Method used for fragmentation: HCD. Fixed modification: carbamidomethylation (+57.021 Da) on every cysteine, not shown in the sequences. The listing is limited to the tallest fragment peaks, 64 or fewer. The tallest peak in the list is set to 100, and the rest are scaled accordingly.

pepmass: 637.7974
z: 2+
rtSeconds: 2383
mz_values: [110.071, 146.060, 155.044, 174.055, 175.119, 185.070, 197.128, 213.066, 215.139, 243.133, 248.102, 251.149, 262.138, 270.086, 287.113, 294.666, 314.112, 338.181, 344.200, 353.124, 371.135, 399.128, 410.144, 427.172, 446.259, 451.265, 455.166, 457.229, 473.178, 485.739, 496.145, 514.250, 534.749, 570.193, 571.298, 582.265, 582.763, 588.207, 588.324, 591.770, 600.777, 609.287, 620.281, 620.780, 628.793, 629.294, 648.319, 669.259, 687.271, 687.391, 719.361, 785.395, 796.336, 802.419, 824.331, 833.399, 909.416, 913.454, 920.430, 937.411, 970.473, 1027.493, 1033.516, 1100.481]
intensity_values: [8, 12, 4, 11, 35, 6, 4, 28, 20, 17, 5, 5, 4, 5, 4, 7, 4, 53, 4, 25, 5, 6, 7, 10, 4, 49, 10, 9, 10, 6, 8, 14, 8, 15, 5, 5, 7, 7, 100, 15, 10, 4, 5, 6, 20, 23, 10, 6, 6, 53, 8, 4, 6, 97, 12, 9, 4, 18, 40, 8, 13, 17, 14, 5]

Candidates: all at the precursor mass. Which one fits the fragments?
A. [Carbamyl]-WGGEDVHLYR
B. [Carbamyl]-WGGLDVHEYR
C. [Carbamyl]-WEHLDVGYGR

The answer is A.

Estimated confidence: confident
Peaks accounted for: y1 (175.119) | y2 (338.181) | y3 (451.265) | y4 (588.324) | y5 (687.391) | y5²⁺ (344.200) | y6 (802.419) | b2 (287.113) | b4 (473.178) | b5 (588.207) | b6 (687.271) | b7 (824.331) | b8 (937.411) | b9 (1100.481) | y4-NH3 (571.298) | y6-NH3 (785.395) | y7-H2O (913.454) | y7-H2O²⁺ (457.229) | y8-H2O (970.473) | y8-H2O²⁺ (485.739) | y9-H2O (1027.493) | y9-H2O²⁺ (514.250) | b4-H2O (455.166) | b5-H2O (570.193) | b6-H2O (669.259) | a7 (796.336) | a8 (909.416) | p-H2O²⁺ (628.793) | internal HL (251.149) | H immonium (110.071) | p-H2O²⁺ M+1 (629.294)